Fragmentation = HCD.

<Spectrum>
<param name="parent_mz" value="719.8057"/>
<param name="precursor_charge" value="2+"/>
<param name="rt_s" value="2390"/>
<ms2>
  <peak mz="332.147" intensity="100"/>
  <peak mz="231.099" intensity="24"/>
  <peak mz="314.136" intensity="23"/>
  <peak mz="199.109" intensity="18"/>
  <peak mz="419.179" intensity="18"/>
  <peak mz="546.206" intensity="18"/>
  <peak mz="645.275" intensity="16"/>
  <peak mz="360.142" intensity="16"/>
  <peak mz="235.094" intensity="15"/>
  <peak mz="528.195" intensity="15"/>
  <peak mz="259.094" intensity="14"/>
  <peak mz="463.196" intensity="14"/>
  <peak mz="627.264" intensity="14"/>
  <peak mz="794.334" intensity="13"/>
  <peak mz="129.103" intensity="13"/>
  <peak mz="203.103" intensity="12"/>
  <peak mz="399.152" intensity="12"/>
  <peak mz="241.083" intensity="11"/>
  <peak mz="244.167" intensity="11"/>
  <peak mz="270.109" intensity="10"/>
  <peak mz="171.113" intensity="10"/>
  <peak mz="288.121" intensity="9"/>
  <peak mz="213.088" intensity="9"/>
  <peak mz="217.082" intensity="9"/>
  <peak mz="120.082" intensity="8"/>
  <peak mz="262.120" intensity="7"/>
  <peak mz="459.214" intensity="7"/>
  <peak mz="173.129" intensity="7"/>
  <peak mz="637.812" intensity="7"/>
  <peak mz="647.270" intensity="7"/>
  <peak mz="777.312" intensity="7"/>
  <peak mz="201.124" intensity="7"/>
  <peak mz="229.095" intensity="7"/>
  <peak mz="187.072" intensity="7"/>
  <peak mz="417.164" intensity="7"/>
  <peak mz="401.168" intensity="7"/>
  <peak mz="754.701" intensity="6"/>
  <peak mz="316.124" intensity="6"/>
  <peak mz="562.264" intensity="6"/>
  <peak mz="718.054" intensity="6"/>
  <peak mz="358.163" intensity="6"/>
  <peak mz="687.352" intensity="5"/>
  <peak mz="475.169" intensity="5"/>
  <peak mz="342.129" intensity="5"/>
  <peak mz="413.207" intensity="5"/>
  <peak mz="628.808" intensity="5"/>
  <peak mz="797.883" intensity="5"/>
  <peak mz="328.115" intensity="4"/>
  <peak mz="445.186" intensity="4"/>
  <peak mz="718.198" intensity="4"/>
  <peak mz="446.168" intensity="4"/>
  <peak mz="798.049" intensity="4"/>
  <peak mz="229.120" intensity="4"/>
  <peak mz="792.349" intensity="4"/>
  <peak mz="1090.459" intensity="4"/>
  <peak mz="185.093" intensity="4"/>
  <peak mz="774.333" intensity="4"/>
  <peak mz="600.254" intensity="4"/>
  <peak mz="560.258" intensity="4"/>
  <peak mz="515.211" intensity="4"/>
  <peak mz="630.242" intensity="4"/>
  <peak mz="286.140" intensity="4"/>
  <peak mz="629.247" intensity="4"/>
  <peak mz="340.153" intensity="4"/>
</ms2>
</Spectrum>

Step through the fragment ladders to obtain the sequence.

Precursor m/z 719.8057, charge 2+, neutral mass 1437.597 Da.

With water plus a proton (19.018) as the starting point, the y ladder from the C-terminus reads:
y2 235.094: +216.076 = possibly D + T, or E + S (order not shown)
y3 332.147: +97.053 = P
y4 419.179: +87.032 = S
y6 647.270: +228.091 = possibly M + P, or N + N (order not shown)
y7 794.334: +147.064 = F
Delta (MH+ - last y): 644.27 = residues not identified by this step

Reading the b ions from the N-terminus, with a proton (1.007) as the start:
b? 187.072: +186.065 = possibly W, or A + D, or E + G (order not shown)
b? 288.121: +101.049 = T
b? 417.164: +129.043 = E
b? 546.206: +129.042 = E
b? 645.275: +99.069 = V
b? 792.349: +147.074 = F

So far the sequence reads [186.065]TEEVF[228.091]SP[216.076], with masses in place of the unread parts.

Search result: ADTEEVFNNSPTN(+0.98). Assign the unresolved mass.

186.065: AD, 186.064 by calculation
228.091: NN, 228.086 by calculation
216.076: TN(+0.98), 216.075 by calculation
The whole peptide comes to 1437.590 Da, against 1437.597 measured.

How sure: confident
Peak identities: y3+ 332.15, int(TE) 231.10, y3-H2O+ 314.14, int(PT) 199.11, y4+ 419.18, b5+ 546.21, b6+ 645.28, int(TEE) 360.14, y2+ 235.09, b5-H2O+ 528.20, int(EE) 259.09, int(FNNS) 463.20, b6-H2O+ 627.26, y7+ 794.33, int(TE-CO) 203.10, b4-H2O+ 399.15, int(EE-H2O) 241.08, b3-H2O+ 270.11, int(PT-CO) 171.11, b3+ 288.12, int(TE-H2O) 213.09, y2-H2O+ 217.08, imm(F) 120.08, int(FN) 262.12, int(TEEV) 459.21, y6+ 647.27, y7-NH3+ 777.31, int(EV-CO) 201.12, int(NN) 229.10, b2+ 187.07, b4+ 417.16, y4-H2O+ 401.17, int(NNS) 316.12, int(EEV) 358.16, int(DTEE) 475.17, int(TEE-H2O) 342.13, int(EV) 229.12, b7+ 792.35, int(SP) 185.09, b7-H2O+ 774.33, y5-H2O+ 515.21, y6-NH3+ 630.24, int(SPT) 286.14, int(EEV-H2O) 340.15